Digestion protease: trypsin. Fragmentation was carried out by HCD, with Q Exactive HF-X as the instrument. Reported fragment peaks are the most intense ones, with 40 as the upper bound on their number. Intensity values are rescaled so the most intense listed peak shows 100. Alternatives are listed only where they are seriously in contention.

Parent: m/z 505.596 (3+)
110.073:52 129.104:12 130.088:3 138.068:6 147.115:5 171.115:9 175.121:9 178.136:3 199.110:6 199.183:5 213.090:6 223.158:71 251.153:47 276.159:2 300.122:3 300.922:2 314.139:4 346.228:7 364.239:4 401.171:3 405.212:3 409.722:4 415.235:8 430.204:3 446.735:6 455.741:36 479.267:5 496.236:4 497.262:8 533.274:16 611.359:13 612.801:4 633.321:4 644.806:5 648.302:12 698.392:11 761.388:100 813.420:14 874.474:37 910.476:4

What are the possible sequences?
#1 ILHM(ox)ADGKIDEEK	firm, 99%

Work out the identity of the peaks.
immonium H = 110.073; y1-H2O = 129.104; b3-H2O = 346.228; y1 = 147.115; a2 = 199.183; y11^2 = 644.806; y7^2 = 409.722; b3 = 364.239; y11-CH4SO^2 = 612.801; y5 = 633.321; y11^3 = 430.204; y1-NH3 = 130.088; y2 = 276.159
Probable co-eluting peptide: TPDSPVGPNK, charge 2, m/z 506.27; its peaks: b2 = 199.110; b3 = 314.139; b4 = 401.171; y4 = 415.235; y6 = 611.359; y7 = 698.392; y8 = 813.420; y9 = 910.476